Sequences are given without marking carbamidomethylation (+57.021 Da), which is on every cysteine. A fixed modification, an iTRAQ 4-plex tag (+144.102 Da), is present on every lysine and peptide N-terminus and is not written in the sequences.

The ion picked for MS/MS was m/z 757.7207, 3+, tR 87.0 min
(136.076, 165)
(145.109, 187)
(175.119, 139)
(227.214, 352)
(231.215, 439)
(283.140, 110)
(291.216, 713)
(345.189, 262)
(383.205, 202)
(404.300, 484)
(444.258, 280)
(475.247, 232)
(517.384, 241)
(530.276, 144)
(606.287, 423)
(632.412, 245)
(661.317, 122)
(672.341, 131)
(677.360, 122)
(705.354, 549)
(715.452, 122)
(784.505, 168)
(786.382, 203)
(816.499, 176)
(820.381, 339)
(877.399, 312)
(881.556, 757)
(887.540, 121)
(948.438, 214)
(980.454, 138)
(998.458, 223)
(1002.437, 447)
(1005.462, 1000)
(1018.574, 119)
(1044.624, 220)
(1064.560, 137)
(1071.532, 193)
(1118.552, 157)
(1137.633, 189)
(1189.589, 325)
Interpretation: IGCMVN(+0.98)GAGLAMATM(+15.99)DIIK - low, 55%; IGCMVN(+0.98)GAGLAM(+15.99)ATMDIIK - low, 45%
The doubt is over which residue is modified.
Species: Neisseria gonorrhoeae
Assigned peaks for the first candidate: {"b9+": 1005.462, "y1+": 291.216, "b5+": 705.354, "y2+": 404.300, "b4+": 606.287, "b6+": 820.381, "b11+": 1189.589, "b7+": 877.399, "y4+": 632.412, "y3+": 517.384, "b3+": 475.247, "b8+": 948.438, "tag ion": 145.109, "y6-CH4SO+": 816.499, "b10+": 1118.552, "y8-H2O+": 1064.560, "y5-CH4SO+": 715.452, "a5+": 677.360, "y8-CH4SO+": 1018.574}

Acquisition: Sample: Neisseria gonorrhoeae. Sample details: material: cells; medium: GC agar; time: 20 h growth; extract: whole-cell lysate, tryptic peptides; itraq channels: reference strain ATCC 49226 (114) and three cephalosporin-resistant clinical isolates (115, 116, 117). For digestion, trypsin was used. The instrument used was Q Exactive.